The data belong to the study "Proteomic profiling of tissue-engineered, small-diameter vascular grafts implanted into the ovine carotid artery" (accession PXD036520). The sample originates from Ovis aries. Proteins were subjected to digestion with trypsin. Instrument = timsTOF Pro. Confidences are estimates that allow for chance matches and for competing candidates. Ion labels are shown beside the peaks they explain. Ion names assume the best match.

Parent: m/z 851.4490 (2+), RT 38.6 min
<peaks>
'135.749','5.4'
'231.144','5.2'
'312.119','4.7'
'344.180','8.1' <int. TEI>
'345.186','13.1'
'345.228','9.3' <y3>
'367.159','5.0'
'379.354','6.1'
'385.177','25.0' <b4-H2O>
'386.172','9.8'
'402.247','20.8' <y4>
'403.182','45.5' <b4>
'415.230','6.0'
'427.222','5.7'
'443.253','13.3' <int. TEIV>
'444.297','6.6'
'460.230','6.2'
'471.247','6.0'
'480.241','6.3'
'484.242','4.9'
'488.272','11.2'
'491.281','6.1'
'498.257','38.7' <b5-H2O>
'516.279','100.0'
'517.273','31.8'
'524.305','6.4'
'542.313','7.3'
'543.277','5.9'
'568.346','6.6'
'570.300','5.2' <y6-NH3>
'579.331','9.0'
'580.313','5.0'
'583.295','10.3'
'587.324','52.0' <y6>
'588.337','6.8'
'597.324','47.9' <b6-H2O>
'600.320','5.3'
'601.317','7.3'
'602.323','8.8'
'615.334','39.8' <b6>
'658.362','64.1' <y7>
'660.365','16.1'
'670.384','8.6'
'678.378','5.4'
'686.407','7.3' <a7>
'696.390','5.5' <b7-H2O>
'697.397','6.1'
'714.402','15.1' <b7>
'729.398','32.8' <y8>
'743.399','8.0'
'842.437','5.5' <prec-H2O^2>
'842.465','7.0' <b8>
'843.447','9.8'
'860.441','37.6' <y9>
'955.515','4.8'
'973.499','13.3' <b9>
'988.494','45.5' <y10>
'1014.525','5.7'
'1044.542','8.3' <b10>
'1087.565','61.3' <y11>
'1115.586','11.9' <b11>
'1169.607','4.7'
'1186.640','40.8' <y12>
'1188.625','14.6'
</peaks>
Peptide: TATEIVVQMAAANGIGR [near certain]
PTMs: none
Molecular formula: C71H124N22O24S
Calculated monoisotopic mass: 1700.8880 Da
Explained intensity: 62%
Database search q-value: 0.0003
Residues whose order the peaks leave open: T1-E4, A12-N13, I15-R17